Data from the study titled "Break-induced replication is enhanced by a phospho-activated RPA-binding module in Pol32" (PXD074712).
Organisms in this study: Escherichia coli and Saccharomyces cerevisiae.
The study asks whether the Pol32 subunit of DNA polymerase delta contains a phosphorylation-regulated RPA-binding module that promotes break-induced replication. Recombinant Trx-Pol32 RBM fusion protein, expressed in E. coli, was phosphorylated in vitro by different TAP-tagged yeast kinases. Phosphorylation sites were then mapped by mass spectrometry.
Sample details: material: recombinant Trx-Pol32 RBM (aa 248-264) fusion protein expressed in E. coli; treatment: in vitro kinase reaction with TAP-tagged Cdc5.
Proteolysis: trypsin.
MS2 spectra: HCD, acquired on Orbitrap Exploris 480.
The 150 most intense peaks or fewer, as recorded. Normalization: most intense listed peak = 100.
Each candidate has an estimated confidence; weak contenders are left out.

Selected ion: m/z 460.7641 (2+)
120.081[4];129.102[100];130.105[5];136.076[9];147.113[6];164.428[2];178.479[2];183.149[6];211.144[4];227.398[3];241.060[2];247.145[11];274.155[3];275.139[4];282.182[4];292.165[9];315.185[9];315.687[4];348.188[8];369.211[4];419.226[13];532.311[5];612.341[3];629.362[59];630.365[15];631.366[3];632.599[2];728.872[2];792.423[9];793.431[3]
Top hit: KYPIASNK
Chance of being right: 0.99
Not ruled out: none found
Modifications: none; Formula: C42H69N11O12; Theoretical neutral mass: 919.5127 Da; Precursor error: +1.0 ppm; Intensity explained: 91%; Backbone bonds with an ion: 6 of 7; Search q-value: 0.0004; Order not fixed by the main ion series: S6-N7
Matched peaks:
- 129.102: y1-H2O
- 130.105: y1-H2O+i
- 136.076: immonium Y
- 147.113: y1
- 183.149: int. PI-CO
- 211.144: int. PI
- 274.155: b2-H2O
- 275.139: b2-NH3
- 282.182: int. PIA
- 292.165: b2
- 315.185: y6^2
- 315.687: y6^2+i
- 348.188: y3
- 369.211: int. PIAS
- 419.226: y4
- 532.311: y5
- 612.341: y6-NH3
- 629.362: y6
- 630.365: y6+i
- 631.366: y6+2i
- 792.423: y7
- 793.431: y7+i